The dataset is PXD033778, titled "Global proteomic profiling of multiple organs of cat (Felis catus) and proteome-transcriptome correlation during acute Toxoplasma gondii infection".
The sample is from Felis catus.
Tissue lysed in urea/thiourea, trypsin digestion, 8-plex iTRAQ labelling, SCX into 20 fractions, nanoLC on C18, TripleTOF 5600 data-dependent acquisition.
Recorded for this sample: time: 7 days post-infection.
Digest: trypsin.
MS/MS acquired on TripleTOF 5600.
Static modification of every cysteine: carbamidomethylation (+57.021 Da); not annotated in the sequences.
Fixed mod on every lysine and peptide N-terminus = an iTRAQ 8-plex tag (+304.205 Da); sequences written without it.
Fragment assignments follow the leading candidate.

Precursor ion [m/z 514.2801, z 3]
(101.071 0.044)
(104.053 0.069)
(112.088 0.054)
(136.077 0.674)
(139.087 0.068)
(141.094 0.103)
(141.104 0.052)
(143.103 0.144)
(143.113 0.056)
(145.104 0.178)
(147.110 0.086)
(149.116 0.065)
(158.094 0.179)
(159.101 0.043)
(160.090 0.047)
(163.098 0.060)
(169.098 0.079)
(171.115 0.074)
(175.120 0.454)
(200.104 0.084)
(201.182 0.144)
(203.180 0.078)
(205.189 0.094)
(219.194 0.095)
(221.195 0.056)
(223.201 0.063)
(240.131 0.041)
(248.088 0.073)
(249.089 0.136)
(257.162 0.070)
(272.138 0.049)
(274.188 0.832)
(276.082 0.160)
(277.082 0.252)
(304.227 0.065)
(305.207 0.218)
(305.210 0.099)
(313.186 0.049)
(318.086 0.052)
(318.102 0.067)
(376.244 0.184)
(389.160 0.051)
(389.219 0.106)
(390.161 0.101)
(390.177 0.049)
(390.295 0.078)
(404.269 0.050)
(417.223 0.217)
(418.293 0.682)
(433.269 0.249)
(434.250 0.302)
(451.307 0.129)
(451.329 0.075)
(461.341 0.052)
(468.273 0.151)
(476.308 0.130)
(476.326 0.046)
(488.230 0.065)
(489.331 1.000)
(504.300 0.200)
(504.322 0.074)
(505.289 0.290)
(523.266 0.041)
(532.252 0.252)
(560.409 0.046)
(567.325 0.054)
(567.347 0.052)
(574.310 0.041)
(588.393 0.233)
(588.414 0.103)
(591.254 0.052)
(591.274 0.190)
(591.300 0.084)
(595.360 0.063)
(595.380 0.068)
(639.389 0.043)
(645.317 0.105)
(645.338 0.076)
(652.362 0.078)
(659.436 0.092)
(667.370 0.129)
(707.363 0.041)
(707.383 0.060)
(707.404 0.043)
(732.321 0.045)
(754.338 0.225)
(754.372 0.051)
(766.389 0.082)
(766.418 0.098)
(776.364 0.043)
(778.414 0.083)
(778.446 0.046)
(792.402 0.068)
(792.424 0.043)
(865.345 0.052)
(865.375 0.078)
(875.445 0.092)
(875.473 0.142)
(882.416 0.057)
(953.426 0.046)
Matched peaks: 101.071 imm. Q, 112.088 imm. R-NH3, 136.077 imm. Y, 158.094 y1-NH3+, 175.120 y1+, 257.162 y2-NH3+, 274.188 y2+, 305.210 whole tag, 389.219 y3+, 390.295 a1+, 418.293 b1+, 461.341 a2+, 489.331 b2+, 560.409 a3+, 588.393 b3+, 591.274 y5+, 659.436 b4+, 754.338 y6+, 865.375 y7-NH3+, 953.426 y8+
Likeliest peptide: IAVAQYSDDVR
Posterior probability: 99%
Modified residues: only the fixed ones
Elemental formula: C60[13C]7H109N18[15N]O22
Matched intensity: 41%
Backbone bonds with an ion: 9 of 10
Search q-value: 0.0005
Protein match: Collagen type VI alpha 3 chain (COL6A3, A0ABI7X184)
Species: Felis catus
Observed mass: 1539.818 Da